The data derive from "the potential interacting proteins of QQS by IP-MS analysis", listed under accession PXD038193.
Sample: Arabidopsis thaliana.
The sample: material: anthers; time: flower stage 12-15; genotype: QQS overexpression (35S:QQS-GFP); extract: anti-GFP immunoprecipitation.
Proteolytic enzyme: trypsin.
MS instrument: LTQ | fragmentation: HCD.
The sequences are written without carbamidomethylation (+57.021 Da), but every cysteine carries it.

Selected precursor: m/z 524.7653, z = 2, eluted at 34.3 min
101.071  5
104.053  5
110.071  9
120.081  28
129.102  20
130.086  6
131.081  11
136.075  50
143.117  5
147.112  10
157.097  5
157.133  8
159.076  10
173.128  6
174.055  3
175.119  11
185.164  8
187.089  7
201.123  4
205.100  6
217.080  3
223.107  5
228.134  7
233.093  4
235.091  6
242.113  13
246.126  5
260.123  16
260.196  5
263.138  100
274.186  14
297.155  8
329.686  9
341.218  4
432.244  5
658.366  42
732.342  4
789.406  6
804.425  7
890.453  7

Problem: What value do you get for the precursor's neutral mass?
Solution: Applying (m/z − 1.00728) × 2 yields 1047.516 Da.

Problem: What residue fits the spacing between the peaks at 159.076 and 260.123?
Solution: They sit 101.047 apart, and that matches threonine (T) (residue mass 101.048).

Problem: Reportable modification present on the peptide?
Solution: No modifications to list.

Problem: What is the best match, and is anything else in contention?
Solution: SATMPSWIR (98%)

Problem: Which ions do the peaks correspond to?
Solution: 658.366 y5 | 260.123 b3 | 242.113 b3-H2O | 175.119 y1 | 131.081 a2 | 159.076 b2 | 329.686 y5^2 | 890.453 y7 | 789.406 y6 | 104.053 imm M

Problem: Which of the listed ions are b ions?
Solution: b2 and b3.

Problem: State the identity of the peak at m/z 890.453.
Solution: That peak, m/z 890.453, is y7: the last 7 residues (TMPSWIR), charge 1+.

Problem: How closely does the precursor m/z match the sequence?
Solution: Calc. m/z 524.7659, error -1.1 ppm.

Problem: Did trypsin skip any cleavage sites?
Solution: Zero.